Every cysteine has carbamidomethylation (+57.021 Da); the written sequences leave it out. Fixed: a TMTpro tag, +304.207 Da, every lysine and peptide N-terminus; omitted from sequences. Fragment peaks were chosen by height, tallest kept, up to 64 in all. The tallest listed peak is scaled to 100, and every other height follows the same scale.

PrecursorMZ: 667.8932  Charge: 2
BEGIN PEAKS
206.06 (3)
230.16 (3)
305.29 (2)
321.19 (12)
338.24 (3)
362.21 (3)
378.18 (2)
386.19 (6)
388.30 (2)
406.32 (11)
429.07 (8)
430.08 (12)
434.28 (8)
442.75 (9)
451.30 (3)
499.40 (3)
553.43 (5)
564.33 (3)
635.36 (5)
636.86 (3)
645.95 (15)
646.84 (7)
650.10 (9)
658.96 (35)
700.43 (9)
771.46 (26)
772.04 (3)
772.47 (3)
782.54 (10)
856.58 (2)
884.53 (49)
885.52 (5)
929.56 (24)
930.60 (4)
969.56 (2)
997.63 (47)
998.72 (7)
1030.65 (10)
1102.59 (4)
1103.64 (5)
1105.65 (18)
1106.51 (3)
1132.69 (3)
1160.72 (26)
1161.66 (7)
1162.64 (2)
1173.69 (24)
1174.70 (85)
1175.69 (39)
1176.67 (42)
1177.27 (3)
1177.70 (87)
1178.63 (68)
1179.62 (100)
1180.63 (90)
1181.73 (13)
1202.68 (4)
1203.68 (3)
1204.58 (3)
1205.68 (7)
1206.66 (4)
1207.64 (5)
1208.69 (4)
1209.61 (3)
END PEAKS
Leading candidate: TFFALLYR (prob. 0.99)
Theoretical neutral mass: 1333.7719 Da | Precursor error: -0.0 ppm | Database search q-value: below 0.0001 | Source protein: Lysine--tRNA ligase (lysS, A0A291QD73) | Measured neutral mass: 1333.772 Da | Residues the ladder does not order: none
Peak assignments: 338.24 = y2 +YR, 451.30 = y3 +L, 564.33 = y4 +L, 635.36 = y5 +A, 782.54 = y6 +F, 929.56 = y7 +F, 406.32 = b1 +T, 553.43 = b2 +F, 700.43 = b3 +F, 771.46 = b4 +A, 884.53 = b5 +L, 997.63 = b6 +L, 1160.72 = b7 +Y, 321.19 = y2-NH3, 434.28 = y3-NH3, 856.58 = a5, 1132.69 = a7, 658.96 = parent-H2O++, 885.52 = b5 isotope, 930.60 = y7 isotope, 998.72 = b6 isotope, 1161.66 = b7 isotope

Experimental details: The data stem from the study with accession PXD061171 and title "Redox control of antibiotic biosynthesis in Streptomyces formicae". Origin (species): Streptomyces formicae. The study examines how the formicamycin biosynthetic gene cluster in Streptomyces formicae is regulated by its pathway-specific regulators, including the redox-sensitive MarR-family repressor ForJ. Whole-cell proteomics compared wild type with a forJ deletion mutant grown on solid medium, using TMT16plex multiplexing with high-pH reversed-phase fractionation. Experimental condition: material: whole-cell biomass; medium: SFM agar; time: 5 days growth. The peptides result from digestion with trypsin. Instrument: Orbitrap Eclipse (fragmentation by CID). Fragments were measured at unit resolution, so match them within 0.5 m/z.